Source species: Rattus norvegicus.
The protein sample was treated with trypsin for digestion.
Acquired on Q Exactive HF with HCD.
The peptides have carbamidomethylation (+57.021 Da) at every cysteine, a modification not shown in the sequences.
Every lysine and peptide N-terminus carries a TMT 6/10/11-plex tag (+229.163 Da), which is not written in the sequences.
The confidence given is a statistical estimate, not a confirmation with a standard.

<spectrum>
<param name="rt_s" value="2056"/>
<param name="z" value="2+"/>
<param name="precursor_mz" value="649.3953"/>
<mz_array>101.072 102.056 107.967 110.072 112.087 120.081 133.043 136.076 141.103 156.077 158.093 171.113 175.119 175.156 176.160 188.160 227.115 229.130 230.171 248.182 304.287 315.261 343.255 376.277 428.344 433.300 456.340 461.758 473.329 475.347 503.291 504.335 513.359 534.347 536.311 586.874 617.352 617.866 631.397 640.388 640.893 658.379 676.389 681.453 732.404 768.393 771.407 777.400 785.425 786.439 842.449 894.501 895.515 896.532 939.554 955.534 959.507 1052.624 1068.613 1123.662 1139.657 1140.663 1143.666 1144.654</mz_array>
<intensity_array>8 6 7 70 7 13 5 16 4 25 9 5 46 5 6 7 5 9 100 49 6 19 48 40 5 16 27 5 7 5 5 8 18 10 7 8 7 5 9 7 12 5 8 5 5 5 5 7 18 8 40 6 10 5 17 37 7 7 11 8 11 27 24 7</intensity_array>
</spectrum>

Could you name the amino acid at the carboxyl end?
Arginine (R).

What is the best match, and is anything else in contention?
LLGPANSGIAR (99%)

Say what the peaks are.
y1 = 175.119, y5 = 503.291, y8 = 785.425, y9 = 842.449, y10 = 955.534, b1 = 343.255, b2 = 456.340, b3 = 513.359, b5 = 681.453, b8 = 939.554, b9 = 1052.624, b10 = 1123.662, y1-NH3 = 158.093, y2-NH3 = 229.130, y8-NH3 = 768.393, a1 = 315.261, a2 = 428.344, parent-H2O^2 = 640.388, Imm-R-NH3 = 112.087, whole tag = 230.171

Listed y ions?
y1, y5, y8, y9 and y10.

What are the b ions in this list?
b1, b2, b3, b5, b8, b9 and b10.

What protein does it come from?
Nucleoside diphosphate kinase homolog 7 (Nme7, Q9QXL7), residues 194 to 204.

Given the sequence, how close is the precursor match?
Computed m/z 649.3931, giving +3.4 ppm error.